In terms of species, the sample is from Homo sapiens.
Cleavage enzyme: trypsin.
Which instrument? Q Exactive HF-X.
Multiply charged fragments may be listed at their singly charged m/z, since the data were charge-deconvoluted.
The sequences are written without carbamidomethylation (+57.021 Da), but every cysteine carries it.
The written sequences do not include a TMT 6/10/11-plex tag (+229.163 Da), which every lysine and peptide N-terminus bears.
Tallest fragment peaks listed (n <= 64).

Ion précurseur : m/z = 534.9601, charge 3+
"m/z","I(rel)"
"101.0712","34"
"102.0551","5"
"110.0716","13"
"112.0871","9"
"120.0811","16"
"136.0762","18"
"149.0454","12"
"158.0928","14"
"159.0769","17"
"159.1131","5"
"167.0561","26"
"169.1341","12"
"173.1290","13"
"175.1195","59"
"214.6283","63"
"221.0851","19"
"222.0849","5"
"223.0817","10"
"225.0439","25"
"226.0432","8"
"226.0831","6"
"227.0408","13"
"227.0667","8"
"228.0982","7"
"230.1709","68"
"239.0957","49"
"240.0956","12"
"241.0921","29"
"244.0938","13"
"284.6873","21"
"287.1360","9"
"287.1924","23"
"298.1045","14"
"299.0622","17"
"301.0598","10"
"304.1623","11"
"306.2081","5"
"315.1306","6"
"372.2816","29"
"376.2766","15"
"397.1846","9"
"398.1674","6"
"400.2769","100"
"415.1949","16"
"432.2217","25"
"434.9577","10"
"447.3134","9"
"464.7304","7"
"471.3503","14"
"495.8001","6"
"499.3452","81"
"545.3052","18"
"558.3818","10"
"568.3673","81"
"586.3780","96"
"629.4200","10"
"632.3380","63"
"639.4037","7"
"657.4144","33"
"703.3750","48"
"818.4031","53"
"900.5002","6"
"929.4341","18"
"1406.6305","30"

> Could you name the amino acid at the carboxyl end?
Arginine [R].

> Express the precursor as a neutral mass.
1601.858 Da, i.e. (m/z − 1.00728) × 3.

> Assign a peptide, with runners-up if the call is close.
GIVSAQDASLQER (confidence 0.99)

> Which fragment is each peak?
m/z 175.1195: y1
m/z 304.1623: y2
m/z 432.2217: y3
m/z 545.3052: y4
m/z 632.3380: y5
m/z 703.3750: y6
m/z 818.4031: y7
m/z 287.1924: b1
m/z 400.2769: b2
m/z 499.3452: b3
m/z 586.3780: b4
m/z 657.4144: b5
m/z 900.5002: b7
m/z 158.0928: y1-NH3
m/z 287.1360: y2-NH3
m/z 415.1949: y3-NH3
m/z 929.4341: y8-NH3
m/z 464.7304: y8-H2O++
m/z 568.3673: b4-H2O
m/z 639.4037: b5-H2O
m/z 372.2816: a2
m/z 471.3503: a3
m/z 558.3818: a4
m/z 629.4200: a5
m/z 159.0769: int SA
m/z 244.0938: int QD
m/z 315.1306: int AQD
m/z 101.0712: imm Q
m/z 102.0551: imm E
m/z 112.0871: imm R-NH3
m/z 230.1709: whole tag

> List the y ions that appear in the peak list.
y1, y2, y3, y4, y5, y6 and y7.

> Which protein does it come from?
Centriolar coiled-coil protein of 110 kDa (CCP110, O43303), residues 846 to 858.